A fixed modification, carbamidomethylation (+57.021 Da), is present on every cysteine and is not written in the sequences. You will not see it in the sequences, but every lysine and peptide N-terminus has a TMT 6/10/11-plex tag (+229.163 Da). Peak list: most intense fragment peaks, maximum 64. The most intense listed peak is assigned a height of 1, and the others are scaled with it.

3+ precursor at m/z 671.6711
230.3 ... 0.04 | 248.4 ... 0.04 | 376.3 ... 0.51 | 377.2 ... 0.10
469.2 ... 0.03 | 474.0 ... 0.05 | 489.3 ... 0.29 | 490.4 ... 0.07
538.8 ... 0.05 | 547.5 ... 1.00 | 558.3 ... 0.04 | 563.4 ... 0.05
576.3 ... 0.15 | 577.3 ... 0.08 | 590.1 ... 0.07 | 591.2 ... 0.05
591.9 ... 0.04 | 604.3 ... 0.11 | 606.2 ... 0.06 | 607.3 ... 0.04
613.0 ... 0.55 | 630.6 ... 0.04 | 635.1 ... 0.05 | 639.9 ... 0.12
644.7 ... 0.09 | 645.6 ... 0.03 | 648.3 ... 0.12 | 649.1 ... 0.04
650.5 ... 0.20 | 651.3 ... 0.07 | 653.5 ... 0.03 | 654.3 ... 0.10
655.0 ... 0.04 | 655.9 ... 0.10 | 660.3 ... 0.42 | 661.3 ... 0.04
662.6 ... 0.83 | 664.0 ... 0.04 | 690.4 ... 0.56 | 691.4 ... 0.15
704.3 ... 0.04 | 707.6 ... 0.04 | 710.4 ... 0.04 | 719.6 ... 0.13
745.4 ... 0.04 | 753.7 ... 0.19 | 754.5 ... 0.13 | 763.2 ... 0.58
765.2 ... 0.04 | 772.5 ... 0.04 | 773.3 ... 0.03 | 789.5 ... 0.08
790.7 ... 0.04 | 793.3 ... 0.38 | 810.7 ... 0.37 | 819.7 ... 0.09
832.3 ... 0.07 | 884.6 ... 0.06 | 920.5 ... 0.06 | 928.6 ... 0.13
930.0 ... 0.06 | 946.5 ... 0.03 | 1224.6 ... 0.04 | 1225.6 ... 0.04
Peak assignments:
- 376.3: y1 +K
- 489.3: y2 +L
- 576.3: y3 +S
- 690.4: y4 +N
- 789.5: y5 +V
- 920.5: y6 +M
- 704.3: b4
- 832.3: b5 +Q
- 946.5: b6 +N
- 547.5: b7(2+) +M[+15.9949]
- 1224.6: b8 +M
- 613.0: b8(2+)
- 662.6: b9(2+) +V
- 719.6: b10(2+) +N
- 763.2: b11(2+) +S
- 558.3: y3-H2O
- 772.5: y5-NH3
- 753.7: b11-H2O(2+)
- 810.7: b12-H2O(2+)
- 819.7: b12(2+) or y12-NH3(2+)
- 377.2: y1+i
- 490.4: y2+i
- 577.3: y3+i
- 691.4: y4+i
- 790.7: y5+i
Proposed peptide: ECANQNM[+15.9949]MVNSLK
Match probability: 90%
Alternatives: ECANQNMM[+15.9949]VNSLK (5%)
The fragments leave the site open.
Modified residues: oxidation on M7
Formula: C76[13C]8H143N21[15N]2O27S3
Mass error: +1.0 ppm
Intensity explained: 66%
Cleavages seen: 9 of 12
Protein match: V-type proton ATPase subunit a (PAPYR_10425, A0ABQ8U8U1)
Position in protein: 523-535
Taxon: Paratrimastix pyriformis
Measured neutral mass: 2011.991 Da

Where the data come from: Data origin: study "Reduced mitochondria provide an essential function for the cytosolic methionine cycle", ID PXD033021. This one is from Paratrimastix pyriformis. Sample conditions: material: cells; tmt channels: differential centrifugation subcellular fractions (LOPIT). The sample was digested using trypsin. The measurements used Orbitrap Fusion as the mass spectrometer and CID for fragmentation. The fragment scans are low resolution (about ±0.5 m/z).